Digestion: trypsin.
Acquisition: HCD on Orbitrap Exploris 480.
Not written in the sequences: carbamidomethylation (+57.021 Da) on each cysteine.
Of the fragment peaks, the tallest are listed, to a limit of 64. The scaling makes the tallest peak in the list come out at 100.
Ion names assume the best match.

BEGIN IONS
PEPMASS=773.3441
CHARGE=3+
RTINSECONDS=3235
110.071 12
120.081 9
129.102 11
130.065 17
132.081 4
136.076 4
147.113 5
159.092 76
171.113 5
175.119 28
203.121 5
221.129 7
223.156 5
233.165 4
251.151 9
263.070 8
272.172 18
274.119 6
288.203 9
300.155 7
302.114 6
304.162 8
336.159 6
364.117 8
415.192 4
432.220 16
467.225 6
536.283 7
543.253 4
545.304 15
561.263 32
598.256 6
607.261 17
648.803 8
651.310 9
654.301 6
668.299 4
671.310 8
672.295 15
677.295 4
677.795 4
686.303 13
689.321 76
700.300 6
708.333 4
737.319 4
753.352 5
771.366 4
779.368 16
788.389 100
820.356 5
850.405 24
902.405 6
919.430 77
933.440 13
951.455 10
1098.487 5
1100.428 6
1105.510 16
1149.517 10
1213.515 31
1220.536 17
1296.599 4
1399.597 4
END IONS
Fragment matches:
175.119	y1 +R
304.162	y2 +E
432.220	y3 +Q
561.263	y4 +E
689.321	y5 +Q
788.389	y6 +V
919.430	y7 +M
1105.510	y8 +W
1220.536	y9 +D
171.113	b2 +IG
300.155	b3 +E
536.283	b5 +VH
651.310	b6 +D
708.333	b7 +G
779.368	b8 +A
850.405	b9 +A
951.455	b10 +T
1098.487	b11 +M(ox)
1213.515	b12 +D
607.261	b12(2+)
1399.597	b13 +W
700.300	b13(2+)
415.192	y3-NH3
543.253	y4-H2O
671.310	y5-H2O
672.295	y5-NH3
336.159	y5-H2O(2+)
771.366	y6-NH3
902.405	y7-NH3
933.440	b10-H2O
467.225	b10-H2O(2+)
1149.517	b12-CH4SO
598.256	b12-H2O(2+)
263.070	int. M(ox)D
274.119	int. DW-CO
302.114	int. DW
364.117	int. TM(ox)D
110.071	imm. H
159.092	imm. W
Leading candidate: IGEVHDGAATM(ox)DWMVQEQER - firm, 99%
Monoisotopic mass: 2317.0103 Da
Intensity explained: 79%
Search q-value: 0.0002
Protein: Elongation factor G (fusA, A0A857DG05)
Organism: Dehalobacter restrictus
Precursor neutral mass: 2317.010 Da
Order not shown by the fragments: I1-G2, V4-H5